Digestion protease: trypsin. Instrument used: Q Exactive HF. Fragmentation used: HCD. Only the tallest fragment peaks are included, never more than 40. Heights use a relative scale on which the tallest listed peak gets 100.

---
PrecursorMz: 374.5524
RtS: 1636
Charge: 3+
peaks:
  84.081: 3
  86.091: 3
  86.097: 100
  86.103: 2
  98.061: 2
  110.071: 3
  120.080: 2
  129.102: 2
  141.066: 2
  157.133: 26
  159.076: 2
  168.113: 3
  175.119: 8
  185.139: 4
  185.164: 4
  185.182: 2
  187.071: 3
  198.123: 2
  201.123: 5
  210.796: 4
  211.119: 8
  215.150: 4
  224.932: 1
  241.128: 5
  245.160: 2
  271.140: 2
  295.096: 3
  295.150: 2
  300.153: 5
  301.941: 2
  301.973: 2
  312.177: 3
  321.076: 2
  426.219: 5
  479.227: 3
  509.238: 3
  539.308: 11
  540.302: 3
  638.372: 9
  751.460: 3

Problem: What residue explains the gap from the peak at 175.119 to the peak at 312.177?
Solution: The residue matching the gap of 137.058 is histidine (H), residue mass 137.059.

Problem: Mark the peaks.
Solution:
175.12,y1 +R
312.18,y2 +H
426.22,y3 +N
539.31,y4 +I
638.37,y5 +V
751.46,y6 +I
295.15,y2-NH3
157.13,a2
159.08,internal AD-CO
187.07,internal AD
300.15,internal IAD
86.10,imm. L/I
110.07,imm. H

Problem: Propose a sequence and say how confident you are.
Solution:
* AIADIVINHR (confidence 99%)

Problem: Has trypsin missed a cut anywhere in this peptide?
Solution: None.

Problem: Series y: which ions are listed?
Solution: y1, y2, y3, y4, y5 and y6.